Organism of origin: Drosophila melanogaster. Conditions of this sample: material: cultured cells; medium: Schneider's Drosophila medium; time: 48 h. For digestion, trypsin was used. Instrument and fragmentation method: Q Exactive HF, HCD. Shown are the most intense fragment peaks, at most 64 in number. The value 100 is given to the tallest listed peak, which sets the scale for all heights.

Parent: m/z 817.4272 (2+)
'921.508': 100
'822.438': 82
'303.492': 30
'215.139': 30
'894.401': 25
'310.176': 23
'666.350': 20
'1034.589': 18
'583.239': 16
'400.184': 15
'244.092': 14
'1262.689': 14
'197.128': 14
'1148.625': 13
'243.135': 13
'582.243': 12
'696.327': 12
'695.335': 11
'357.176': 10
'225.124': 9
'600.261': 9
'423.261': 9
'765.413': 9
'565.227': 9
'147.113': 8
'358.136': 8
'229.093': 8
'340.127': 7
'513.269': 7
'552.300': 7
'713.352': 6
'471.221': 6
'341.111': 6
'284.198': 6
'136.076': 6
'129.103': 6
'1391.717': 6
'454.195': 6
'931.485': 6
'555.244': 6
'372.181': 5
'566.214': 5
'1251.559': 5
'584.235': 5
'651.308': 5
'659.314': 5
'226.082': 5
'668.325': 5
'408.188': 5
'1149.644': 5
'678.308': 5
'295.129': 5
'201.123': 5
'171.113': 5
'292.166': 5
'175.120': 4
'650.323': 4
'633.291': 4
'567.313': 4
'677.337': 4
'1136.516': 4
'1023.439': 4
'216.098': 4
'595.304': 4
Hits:
1) ELENNIVGVNEIYK (prob. 0.99)
Elemental formula: C72H116N18O25 | Calculated monoisotopic mass: 1632.8359 Da | Error: +2.4 ppm | Cleavages seen: 12 of 13 | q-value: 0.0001 | Protein match: LD23667p (Syx7, Q7K0X9) | Protein's organism: Drosophila melanogaster | Observed mass: 1632.840 Da | Order not fixed by the main ion series: E1-L2
Peak labels:
y1-H2O	129.103
Imm-Y	136.076
y1	147.113
a2	215.139
int(EN-CO)	216.098
b2-H2O	225.124
int(EN-H2O)	226.082
int(NN)	229.093
b2	243.135
int(EN)	244.092
y2-H2O	292.166
y2	310.176
int(ENN-H2O)	340.127
int(LEN)	357.176
int(ENN)	358.136
b3	372.181
int(GVNE)	400.184
y3	423.261
int(LENN)	471.221
y4	552.300
b5-H2O	582.243
b5-NH3	583.239
b5	600.261
y5	666.350
b6-H2O	695.335
b6-NH3	696.327
b6	713.352
y6	765.413
y7	822.438
y8	921.508
y9	1034.589
y10	1148.625
y11	1262.689
y12	1391.717